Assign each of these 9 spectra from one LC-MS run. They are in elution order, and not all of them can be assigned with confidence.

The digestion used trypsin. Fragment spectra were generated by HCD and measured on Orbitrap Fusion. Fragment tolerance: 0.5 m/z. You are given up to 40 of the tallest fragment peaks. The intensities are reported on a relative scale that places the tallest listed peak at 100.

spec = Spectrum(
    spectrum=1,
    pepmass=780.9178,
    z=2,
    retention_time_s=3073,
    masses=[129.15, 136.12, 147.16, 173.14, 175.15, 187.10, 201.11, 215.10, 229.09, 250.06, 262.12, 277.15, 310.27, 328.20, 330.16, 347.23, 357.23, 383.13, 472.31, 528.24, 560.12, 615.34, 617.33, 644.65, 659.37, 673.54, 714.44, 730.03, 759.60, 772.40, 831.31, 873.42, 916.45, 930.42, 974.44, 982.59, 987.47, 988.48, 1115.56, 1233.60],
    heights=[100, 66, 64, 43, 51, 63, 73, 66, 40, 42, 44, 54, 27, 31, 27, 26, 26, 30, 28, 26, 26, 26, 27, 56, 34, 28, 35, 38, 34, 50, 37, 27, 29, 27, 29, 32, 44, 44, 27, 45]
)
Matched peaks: y1-H2O 129.15, b2 215.10, y1 147.16, a2 187.10, y12 1233.60, y10 or b10 987.47, y8 831.31, b3 328.20, b9 916.45, y12++ 617.33, b3-H2O 310.27, y9 930.42, y11++ 560.12
Candidate: ITLN[+0.9840]MGVGEAIADKK - 0.90

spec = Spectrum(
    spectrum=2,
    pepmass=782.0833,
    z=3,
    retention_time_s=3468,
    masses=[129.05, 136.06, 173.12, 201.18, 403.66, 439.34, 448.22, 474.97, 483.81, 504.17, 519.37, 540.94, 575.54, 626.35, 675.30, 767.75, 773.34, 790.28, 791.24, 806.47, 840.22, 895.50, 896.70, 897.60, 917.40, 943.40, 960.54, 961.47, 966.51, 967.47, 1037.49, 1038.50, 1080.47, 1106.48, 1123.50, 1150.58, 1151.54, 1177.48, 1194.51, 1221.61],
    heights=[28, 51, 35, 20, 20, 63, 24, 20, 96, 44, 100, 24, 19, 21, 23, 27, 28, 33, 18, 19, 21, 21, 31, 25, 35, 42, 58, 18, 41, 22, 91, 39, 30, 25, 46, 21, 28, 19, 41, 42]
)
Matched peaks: b10++ 519.37, b9++ or y14+++ 483.81, b10 1037.49, y9 960.54, immonium Y 136.06, y10 1123.50, y5 504.17, y9-NH3 943.40, b12 1221.61, b9 966.51, y11 1194.51, b10 iso1 1038.50, y7 790.28, y7-NH3 773.34, a1 129.05, y10-NH3 1106.48, b8++ 448.22, y6 675.30, b9 iso1 967.47, b8 895.50, b11 1150.58, b5 626.35, b7-H2O++ 403.66, y11-NH3 1177.48, b11++ 575.54, b7-H2O 806.47, y9 iso1 961.47, y7 iso1 791.24
Candidate: RIINEPTAAALAYGLDK[+43.0058]GTGNR - 0.90

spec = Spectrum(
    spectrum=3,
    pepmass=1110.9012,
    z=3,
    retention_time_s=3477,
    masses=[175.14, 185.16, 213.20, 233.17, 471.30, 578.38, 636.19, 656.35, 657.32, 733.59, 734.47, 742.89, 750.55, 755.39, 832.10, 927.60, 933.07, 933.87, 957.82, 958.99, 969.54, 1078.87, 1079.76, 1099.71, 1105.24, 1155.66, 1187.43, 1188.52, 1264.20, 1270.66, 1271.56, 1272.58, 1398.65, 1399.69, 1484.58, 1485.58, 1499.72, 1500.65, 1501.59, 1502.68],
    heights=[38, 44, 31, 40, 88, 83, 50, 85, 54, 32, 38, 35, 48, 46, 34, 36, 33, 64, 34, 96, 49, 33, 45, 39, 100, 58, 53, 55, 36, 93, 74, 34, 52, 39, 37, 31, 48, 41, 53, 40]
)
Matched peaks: precursor-H2O+++ 1105.24, y27+++ 958.99, y12 1270.66, y4 471.30, y6 656.35, y12 iso1 1271.56, y11 1155.66, b11 1187.43, y13 1398.65, y9 969.54, y14 1499.72, y14++ 750.55, y7 755.39, a2 185.16, y14 iso1 1500.65, y13 iso1 1399.69, y1 175.14, b14 1484.58, b14++ 742.89, y15++ 832.10, b14 iso1 1485.58, b2 213.20
Candidate: VLEN[+0.9840]AEGDRTTPSIIAYTQDGETLVGQPAKR - 0.40

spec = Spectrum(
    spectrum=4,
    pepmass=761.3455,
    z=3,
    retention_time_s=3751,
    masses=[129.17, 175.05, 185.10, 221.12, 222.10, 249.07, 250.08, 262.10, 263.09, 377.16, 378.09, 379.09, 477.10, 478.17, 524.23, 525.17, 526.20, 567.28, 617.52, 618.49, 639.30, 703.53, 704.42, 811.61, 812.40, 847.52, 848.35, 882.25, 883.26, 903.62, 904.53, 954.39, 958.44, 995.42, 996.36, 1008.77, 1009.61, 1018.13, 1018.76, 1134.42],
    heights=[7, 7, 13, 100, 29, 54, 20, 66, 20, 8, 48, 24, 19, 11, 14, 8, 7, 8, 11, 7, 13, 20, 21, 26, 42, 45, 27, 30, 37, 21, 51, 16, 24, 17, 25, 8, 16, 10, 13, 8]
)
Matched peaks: a2 221.12, y2 262.10, b2 249.07, b3 378.09, y8 882.25, y15++ 811.61, y17++ 903.62, y13++ 703.53, b4 477.10, y9 995.42, y4 524.23, y5 639.30, y11++ 617.52, y3 377.16, y1 175.05
Candidate: TFEVLATN[+0.9840]GDTHLGGEDFDSR - 0.90

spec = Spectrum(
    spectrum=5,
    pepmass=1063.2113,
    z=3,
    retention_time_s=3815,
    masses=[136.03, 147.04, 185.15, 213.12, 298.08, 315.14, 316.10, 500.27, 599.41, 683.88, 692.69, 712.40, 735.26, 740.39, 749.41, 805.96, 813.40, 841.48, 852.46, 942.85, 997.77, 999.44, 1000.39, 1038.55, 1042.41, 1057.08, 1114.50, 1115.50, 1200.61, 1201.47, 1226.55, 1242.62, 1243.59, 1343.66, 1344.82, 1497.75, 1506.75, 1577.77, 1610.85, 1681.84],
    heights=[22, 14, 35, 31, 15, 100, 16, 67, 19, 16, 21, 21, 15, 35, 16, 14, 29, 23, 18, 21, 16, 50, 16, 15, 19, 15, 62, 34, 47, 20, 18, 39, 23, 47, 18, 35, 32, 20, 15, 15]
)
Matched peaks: y3 315.14, y5 500.27, y11 1114.50, y10 999.44, y13 1343.66, b11 1200.61, y12 1242.62, b14 1497.75, a2 185.15, y11 iso1 1115.50, y14 1506.75, b2 213.12, y8 813.40, b16++ 841.48, y12 iso1 1243.59, immonium Y 136.03, b13++ 692.69, y7 712.40, y15 1577.77, b11 iso1 1201.47, y6 599.41, b13-H2O++ 683.88, b14++ 749.41, y10 iso1 1000.39, y3-NH3 298.08, b15 1610.85, b16 1681.84, y1 147.04, b15++ 805.96
Candidate: VLENAEGD[+14.0157]RTTPSIIAYTQDGETLVGQPAK - 0.35; VLENAE[+14.0157]GDRTTPSIIAYTQDGETLVGQPAK - 0.20; VLE[+14.0157]NAEGDRTTPSIIAYTQDGETLVGQPAK - 0.20; VLENAEGDR[+14.0157]TTPSIIAYTQDGETLVGQPAK - 0.10
The doubt is over which residue is modified.

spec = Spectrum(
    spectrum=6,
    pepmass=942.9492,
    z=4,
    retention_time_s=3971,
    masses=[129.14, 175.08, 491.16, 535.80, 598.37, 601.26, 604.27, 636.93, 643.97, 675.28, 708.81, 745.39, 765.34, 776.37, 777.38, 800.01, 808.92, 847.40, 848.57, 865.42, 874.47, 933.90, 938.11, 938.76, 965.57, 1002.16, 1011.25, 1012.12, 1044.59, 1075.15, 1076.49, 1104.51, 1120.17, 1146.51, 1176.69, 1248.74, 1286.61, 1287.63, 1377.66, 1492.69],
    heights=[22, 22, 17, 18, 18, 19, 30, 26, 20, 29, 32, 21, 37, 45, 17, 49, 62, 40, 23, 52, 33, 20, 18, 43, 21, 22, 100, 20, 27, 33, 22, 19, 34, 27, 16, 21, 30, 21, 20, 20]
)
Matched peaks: y20++ 1011.25, b15++ 808.92, y7 776.37, y8 847.40, b14++ 765.34, y22++ 1120.17, b16++ 874.47, b13++ 708.81, y5 604.27, y6 675.28, y33+++ 1146.51, b11++ 636.93, y8 iso1 848.57, y1 175.08, y20-H2O++ 1002.16, y21++ 1076.49, y25++ 1248.74, y14 1377.66, y15 1492.69, b10++ 601.26, y11 1104.51, b9++ 535.80, precursor-H2O++++ 938.11, y7 iso1 777.38, y4 491.16, y23++ 1176.69
Candidate: TTESQTHREMASGLSMPVGFKN[+0.9840]GTDGSLATAINAMR isolated at M+1 - 0.90

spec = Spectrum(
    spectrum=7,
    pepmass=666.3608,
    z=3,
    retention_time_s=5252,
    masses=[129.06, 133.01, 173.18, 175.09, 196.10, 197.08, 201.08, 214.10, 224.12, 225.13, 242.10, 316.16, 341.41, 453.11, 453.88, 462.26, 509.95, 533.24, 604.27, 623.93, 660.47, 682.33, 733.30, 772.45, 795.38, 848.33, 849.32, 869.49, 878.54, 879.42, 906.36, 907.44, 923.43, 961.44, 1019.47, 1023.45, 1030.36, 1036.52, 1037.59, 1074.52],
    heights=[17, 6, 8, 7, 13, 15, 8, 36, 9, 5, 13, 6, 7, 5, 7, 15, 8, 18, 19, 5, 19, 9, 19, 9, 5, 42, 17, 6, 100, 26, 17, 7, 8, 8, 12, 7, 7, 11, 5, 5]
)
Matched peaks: y16++ 878.54, y8 848.33, a2 214.10, y6 604.27, precursor-H2O+++ 660.47, y7 733.30, y5 533.24, y8 iso1 849.32, b8-NH3 906.36, y4 462.26, b2 242.10, b9-NH3 1019.47, b9 1036.52, b2-H2O 224.12, y14++ 772.45, y9 961.44, b8 923.43, y1 175.09, b8-NH3 iso1 907.44, y16-H2O++ 869.49, y10 1074.52, b9 iso1 1037.59
Candidate: QLPDK[+42.0106]AIDLIDEAASSIR - 0.75

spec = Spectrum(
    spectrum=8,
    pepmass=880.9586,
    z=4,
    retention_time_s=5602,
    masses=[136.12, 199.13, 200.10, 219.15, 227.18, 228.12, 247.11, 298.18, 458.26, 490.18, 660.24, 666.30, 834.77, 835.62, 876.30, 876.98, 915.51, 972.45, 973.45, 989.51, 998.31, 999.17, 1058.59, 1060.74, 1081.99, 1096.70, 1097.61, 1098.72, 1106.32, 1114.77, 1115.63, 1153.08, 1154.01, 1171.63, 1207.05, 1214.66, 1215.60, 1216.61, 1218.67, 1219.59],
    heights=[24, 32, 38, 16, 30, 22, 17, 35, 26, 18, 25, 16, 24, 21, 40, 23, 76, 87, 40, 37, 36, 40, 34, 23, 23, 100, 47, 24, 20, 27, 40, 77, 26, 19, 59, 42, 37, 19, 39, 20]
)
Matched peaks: b19++ 1096.70, y10 972.45, b20++ 1153.08, y9 915.51, precursor-H2O++++ 876.30, y10 iso1 973.45, b21++ 1218.67, b17-H2O++ 989.51, b17++ 998.31, y9++ 458.26, y6 660.24, b14++ 834.77, y4 490.18, b2 247.11, a2 219.15, b17+++ 666.30
Candidate: VFIEHNDNFRLPAN[+0.9840]PETPVIMIGPGTGIAPFR - 0.30; VFIEHN[+0.9840]DNFRLPANPETPVIMIGPGTGIAPFR - 0.25; VFIEHNDN[+0.9840]FRLPANPETPVIMIGPGTGIAPFR - 0.25
The doubt is over which residue is modified.

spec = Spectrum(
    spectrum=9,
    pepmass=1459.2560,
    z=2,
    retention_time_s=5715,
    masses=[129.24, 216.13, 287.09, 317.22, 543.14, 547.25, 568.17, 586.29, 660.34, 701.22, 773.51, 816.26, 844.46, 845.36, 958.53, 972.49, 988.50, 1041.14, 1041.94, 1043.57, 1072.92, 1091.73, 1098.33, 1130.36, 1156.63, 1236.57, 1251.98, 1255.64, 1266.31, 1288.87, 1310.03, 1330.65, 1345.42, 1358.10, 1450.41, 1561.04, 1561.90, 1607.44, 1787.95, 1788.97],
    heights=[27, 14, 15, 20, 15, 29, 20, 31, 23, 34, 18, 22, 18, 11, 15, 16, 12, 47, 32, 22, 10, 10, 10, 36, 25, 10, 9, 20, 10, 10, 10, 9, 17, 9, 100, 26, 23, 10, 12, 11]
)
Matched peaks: precursor-H2O++ 1450.41, b12 1130.36, b7 701.22, b6 586.29, y5 547.25, y1-H2O 129.24, y11 1156.63, y6 660.34, b8 816.26, y10 1043.57, y3 317.22, b6-H2O 568.17, y12 1255.64, y8 844.46, y7 773.51, y28++ 1345.42, y9 972.49, b10 958.53, y18 1787.95, y8 iso1 845.36, y18 iso1 1788.97, b23++ 1072.92, y27++ 1310.03, y26++ 1266.31, b26++ 1236.57
Candidate: EVASKAN[+0.9840]DAAGDGTTTATVLAQAIITEGLK - 0.98